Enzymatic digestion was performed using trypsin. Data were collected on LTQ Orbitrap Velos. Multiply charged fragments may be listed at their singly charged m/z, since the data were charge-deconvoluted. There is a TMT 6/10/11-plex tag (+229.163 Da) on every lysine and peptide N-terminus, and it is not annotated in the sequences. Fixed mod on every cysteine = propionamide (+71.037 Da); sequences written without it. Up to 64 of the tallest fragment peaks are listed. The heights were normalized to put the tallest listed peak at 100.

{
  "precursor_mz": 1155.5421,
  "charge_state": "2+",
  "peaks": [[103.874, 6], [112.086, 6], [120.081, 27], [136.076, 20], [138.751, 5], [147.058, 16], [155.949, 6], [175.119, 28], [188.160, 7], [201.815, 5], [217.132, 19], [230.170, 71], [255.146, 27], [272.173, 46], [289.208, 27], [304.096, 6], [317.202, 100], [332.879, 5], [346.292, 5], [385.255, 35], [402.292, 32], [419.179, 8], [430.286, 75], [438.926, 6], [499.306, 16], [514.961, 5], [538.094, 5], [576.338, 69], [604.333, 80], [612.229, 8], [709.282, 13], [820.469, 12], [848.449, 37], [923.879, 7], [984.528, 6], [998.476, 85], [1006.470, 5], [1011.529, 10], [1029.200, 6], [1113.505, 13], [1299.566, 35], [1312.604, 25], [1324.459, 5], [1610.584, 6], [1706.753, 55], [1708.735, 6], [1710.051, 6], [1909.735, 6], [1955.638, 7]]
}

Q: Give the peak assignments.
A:
317.202 b1
998.476 y7
604.333 b3
430.286 b2
230.170 tag ion
576.338 a3
1706.753 y13
272.173 y2
848.449 b5
385.255 y3
1299.566 y10
402.292 a2
175.119 y1
289.208 a1
120.081 imm F
255.146 y2-NH3
1312.604 b9
136.076 imm Y
709.282 int. PFYGED
1113.505 y8
304.096 int. CE
112.086 imm R-NH3

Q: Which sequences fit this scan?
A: SLCPFYGEDFYCEIPR, confident